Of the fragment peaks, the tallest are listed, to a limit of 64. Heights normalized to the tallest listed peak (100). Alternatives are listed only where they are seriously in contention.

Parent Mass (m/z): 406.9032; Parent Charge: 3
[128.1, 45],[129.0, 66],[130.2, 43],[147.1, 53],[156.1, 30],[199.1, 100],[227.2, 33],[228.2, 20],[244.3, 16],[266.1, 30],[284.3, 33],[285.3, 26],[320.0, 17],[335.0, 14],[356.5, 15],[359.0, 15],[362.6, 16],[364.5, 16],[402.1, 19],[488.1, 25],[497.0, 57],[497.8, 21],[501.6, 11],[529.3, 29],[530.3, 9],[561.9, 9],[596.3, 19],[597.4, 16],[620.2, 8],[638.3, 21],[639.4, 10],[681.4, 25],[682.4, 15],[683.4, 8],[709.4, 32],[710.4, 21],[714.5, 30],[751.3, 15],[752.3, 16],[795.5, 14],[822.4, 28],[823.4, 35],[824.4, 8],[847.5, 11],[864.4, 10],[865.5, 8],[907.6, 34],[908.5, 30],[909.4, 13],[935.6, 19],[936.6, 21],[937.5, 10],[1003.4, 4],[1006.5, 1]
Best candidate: [+26.0157]-AEARPSIAIHK
Estimated confidence: 80%
Observed mass: 1217.688 Da
Fragment ions: y1 (147.1) | y2 (284.3) | y6 2+ (335.0) | y9 2+ (497.0) | b2 (227.2) | b6 (638.3) | b6 2+ (320.0) | b7 (751.3) | b8 (822.4) | b9 (935.6) | b6-H2O (620.2) | a2 (199.1) | b6 13C (639.4)

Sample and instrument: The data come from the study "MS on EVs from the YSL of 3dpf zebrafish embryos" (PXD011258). The origin of the sample is Danio rerio. Embryos dissociated with collagenase I; exosomes isolated from supernatant by ultracentrifugation; GFP-trap enrichment; nanoLC C18 100 min gradient on Orbitrap Fusion, HCD with ion trap MS2. For digestion, trypsin was used. Recorded with HCD fragmentation (instrument: LTQ Orbitrap). Expect fragment mass errors of up to 0.5 m/z.